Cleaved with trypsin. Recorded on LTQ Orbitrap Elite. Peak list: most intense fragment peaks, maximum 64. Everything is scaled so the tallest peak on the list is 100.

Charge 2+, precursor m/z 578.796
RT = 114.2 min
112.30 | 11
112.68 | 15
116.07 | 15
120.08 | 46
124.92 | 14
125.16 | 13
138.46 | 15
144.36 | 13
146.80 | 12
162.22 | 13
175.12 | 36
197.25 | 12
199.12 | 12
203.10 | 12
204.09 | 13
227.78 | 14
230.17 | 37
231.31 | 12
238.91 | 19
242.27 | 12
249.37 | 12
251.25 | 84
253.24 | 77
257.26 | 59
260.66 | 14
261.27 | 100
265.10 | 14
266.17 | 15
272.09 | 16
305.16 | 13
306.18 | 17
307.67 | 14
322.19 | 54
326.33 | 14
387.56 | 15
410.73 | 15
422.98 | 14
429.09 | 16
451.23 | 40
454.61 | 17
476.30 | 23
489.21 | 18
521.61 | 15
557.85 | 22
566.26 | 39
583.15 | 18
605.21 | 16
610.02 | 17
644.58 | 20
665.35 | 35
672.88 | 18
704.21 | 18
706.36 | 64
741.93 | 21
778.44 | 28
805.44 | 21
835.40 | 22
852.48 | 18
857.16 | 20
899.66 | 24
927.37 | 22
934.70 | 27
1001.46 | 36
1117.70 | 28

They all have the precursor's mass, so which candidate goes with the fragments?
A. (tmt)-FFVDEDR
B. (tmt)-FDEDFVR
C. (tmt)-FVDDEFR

C - (tmt)-FVDDEFR.

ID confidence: 0.95
Labelled peaks:
175.12 y1 +R
322.19 y2 +F
451.23 y3 +E
566.26 y4 +D
476.30 b2 +(tmt)-FV
706.36 b4 +DD
835.40 b5 +E
305.16 y2-NH3
120.08 imm(F)
230.17 intact tag